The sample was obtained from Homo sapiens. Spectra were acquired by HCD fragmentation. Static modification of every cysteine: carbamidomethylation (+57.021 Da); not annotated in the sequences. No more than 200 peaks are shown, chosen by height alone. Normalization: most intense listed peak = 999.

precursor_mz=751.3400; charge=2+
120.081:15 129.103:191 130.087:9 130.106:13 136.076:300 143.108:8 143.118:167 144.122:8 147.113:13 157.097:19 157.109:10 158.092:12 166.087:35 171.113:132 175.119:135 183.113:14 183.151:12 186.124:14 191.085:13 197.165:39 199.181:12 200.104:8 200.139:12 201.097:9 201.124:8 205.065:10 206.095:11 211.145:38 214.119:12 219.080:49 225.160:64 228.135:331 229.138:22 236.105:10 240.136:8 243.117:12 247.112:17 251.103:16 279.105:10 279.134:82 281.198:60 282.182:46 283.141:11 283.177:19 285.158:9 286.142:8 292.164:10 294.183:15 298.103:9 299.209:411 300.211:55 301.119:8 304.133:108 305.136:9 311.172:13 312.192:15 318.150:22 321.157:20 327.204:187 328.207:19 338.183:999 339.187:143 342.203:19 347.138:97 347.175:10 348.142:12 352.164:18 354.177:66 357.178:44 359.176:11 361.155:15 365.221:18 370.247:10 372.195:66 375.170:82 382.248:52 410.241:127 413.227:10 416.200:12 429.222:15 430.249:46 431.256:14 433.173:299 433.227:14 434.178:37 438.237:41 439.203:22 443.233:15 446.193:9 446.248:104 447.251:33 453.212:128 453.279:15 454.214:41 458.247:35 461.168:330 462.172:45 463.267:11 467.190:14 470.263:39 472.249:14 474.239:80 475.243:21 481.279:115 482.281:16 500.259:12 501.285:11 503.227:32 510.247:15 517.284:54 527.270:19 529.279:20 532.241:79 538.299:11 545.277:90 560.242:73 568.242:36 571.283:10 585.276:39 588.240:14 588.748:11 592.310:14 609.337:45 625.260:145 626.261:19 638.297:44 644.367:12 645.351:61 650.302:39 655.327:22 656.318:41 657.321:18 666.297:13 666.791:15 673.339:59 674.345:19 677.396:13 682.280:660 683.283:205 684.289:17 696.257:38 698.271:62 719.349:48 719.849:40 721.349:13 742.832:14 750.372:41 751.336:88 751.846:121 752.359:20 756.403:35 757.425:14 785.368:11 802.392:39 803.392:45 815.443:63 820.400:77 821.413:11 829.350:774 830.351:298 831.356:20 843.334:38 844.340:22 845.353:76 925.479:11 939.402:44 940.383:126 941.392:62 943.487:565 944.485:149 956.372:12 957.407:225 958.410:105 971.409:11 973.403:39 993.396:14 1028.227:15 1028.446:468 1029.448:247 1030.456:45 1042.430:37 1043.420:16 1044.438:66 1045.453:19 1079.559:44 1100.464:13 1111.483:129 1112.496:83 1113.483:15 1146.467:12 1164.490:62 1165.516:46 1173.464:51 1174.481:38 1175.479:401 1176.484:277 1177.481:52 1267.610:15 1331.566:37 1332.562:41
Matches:
#1 GLGVM[Oxidation]AQFGGDDYR (near certain, 99%)
Modified residues: oxidation on M5
Theoretical neutral mass: 1500.6667 Da
Precursor error: -0.9 ppm
Explained intensity: 66%
Backbone bonds with an ion: 12 of 13
Source protein: Ran-binding protein 6 (RANBP6, O60518)
Residues: 936-949
Peak labels:
120.081,imm(F)
129.103,internal GV-CO
130.106,internal GV-CO M+1
136.076,imm(Y)
143.118,a2
144.122,a2 M+1
157.097,internal GV
157.109,y1-H2O
158.092,y1-NH3
171.113,b2
175.119,y1
191.085,internal M[Oxidation]A-CO
200.104,internal AQ
200.139,a3
219.080,internal M[Oxidation]A
228.135,b3
229.138,b3 M+1
247.112,internal VM[Oxidation]
299.209,a4
300.211,a4 M+1
304.133,internal GVM[Oxidation]
305.136,internal GVM[Oxidation] M+1
318.150,internal VM[Oxidation]A
321.157,y2-NH3
327.204,b4
328.207,b4 M+1
338.183,y2
339.187,y2 M+1
347.138,internal M[Oxidation]AQ
347.175,internal AQF
348.142,internal M[Oxidation]AQ M+1
375.170,internal GVM[Oxidation]A
410.241,b5-CH4SO
453.212,y3
454.214,y3 M+1
474.239,b5
475.243,b5 M+1
481.279,b6-CH4SO
482.281,b6-CH4SO M+1
517.284,a6
527.270,b6-H2O
545.277,b6
568.242,y4
588.240,y10 2+
609.337,b7-CH4SO
625.260,y5
626.261,y5 M+1
655.327,b7-H2O
673.339,b7
674.345,b7 M+1
682.280,y6
683.283,y6 M+1
684.289,y6 M+2
742.832,precursor-NH3 2+
756.403,b8-CH4SO
802.392,b8-H2O
820.400,b8
829.350,y7
830.351,y7 M+1
831.356,y7 M+2
939.402,y8-H2O
940.383,y8-NH3
941.392,y8-NH3 M+1
957.407,y8
958.410,y8 M+1
1028.446,y9
1029.448,y9 M+1
1030.456,y9 M+2
1111.483,y10-CH4SO
1112.496,y10-CH4SO M+1
1175.479,y10
1176.484,y10 M+1
1177.481,y10 M+2
1331.566,y12
1332.562,y12 M+1